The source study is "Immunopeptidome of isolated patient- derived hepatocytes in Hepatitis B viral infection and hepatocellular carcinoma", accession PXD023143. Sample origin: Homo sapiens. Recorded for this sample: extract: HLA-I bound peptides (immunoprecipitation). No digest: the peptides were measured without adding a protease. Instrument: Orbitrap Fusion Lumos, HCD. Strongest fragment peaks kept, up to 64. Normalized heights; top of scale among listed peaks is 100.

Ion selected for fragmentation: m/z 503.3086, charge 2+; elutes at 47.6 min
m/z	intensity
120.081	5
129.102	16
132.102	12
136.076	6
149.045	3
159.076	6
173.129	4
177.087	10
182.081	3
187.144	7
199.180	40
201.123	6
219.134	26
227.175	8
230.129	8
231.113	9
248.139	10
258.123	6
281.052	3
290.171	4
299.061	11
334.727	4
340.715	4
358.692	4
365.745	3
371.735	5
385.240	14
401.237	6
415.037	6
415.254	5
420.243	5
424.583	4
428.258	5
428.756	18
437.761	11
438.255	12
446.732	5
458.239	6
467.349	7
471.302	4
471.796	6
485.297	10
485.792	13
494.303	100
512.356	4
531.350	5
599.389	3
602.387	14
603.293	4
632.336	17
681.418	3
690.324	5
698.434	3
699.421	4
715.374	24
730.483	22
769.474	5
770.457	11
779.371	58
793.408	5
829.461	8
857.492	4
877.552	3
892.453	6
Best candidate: QFKAKLASL, probability 0.99
Modified residues: none | Monoisotopic mass: 1004.6019 Da | Explained intensity: 43% | Bond coverage: 7 of 8 | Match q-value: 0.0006 | Protein match: Desmoplakin (DSP, P15924) | Residues: 1071-1079 | Taxon: Homo sapiens | Precursor neutral mass: 1004.603 Da | Stretches of unproven order: K5-L6
Marked peaks:
132.102  y1
219.134  y2
290.171  y3
531.350  y5
602.387  y6
730.483  y7
365.745  y7²⁺
877.552  y8
437.761  b8²⁺
201.123  y2-H2O
258.123  b2-H2O
458.239  b4-NH3
698.434  b6-H2O
699.421  b6-NH3
769.474  b7-H2O
770.457  b7-NH3
857.492  b8-NH3
428.756  b8-H2O²⁺
248.139  a2
494.303  precursor-H2O²⁺
159.076  internal AS
120.081  immonium F